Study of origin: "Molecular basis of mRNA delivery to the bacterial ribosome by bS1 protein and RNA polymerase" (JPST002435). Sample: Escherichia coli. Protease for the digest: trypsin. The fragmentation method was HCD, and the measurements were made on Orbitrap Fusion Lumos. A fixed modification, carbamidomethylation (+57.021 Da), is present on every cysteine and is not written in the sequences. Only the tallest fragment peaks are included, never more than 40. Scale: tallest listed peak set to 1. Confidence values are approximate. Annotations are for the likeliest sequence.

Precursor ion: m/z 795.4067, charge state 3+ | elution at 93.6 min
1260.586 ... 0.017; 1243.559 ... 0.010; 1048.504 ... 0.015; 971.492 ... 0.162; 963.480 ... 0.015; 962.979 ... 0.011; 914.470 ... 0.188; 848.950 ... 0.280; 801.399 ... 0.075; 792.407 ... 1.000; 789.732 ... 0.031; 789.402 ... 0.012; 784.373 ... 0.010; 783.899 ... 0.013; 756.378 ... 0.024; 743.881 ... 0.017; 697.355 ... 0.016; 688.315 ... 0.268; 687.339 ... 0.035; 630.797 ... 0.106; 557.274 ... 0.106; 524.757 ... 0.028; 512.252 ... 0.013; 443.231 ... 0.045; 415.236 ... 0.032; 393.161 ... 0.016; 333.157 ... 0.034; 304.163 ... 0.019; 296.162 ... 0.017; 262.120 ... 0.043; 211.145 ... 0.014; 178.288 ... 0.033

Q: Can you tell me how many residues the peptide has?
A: 21 residues in total.

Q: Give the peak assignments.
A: 304.16 is y2; 1048.50 is y9; 524.76 is y9(2+); 1260.59 is y11; 630.80 is y11(2+); 687.34 is y12(2+); 743.88 is y13(2+); 792.41 is y14(2+); 848.95 is y15(2+); 914.47 is y16(2+); 971.49 is y17(2+); 296.16 is b3; 443.23 is b4; 557.27 is b5; 688.32 is b6; 801.40 is b7; 1243.56 is y11-NH3; 783.90 is y14-NH3(2+); 962.98 is y17-NH3(2+); 784.37 is b7-NH3; 415.24 is a4; 789.40 is precursor-H2O(3+); 789.73 is precursor-NH3(3+); 211.15 is internal LP; 262.12 is internal FN; 333.16 is internal AFN; 393.16 is internal FNM; 963.48 is y17-NH3(2+) isotope

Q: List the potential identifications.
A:
* [-17.0265]-QLAFNMLPLLPDSEGSVREER, 0.99

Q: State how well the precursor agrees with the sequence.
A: Compared with the calculated m/z (795.4020), the error amounts to +5.9 ppm.

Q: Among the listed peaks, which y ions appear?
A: y2, y9, y11, y12, y13, y14, y15, y16 and y17.